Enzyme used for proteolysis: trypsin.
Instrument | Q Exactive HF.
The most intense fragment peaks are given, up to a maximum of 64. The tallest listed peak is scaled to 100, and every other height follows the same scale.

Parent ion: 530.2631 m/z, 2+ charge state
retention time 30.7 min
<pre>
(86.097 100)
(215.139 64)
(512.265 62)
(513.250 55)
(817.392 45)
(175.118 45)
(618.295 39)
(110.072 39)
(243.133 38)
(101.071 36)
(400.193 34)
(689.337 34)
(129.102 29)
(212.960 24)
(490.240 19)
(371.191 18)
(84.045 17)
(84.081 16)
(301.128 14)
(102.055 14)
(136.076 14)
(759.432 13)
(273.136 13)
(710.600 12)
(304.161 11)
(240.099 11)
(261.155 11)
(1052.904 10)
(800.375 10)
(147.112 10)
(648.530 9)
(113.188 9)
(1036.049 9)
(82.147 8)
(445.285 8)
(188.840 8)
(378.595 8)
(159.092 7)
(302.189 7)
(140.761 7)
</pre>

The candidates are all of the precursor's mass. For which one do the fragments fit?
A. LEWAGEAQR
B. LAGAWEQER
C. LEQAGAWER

Answer C: LEQAGAWER. Series b and y, matched ions: 3 for A, 2 for B and 8 for C.

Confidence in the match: 99%
Fragment matches: imm L/I = 86.097, a2 = 215.139, y7 = 817.392, y1 = 175.118, y5 = 618.295, b2 = 243.133, imm Q = 101.071, y7-18(2+) = 400.193, y6 = 689.337, y3 = 490.240, b3 = 371.191, imm E-18 = 84.045, imm E = 102.055, y2 = 304.161, y7-17 = 800.375, imm W = 159.092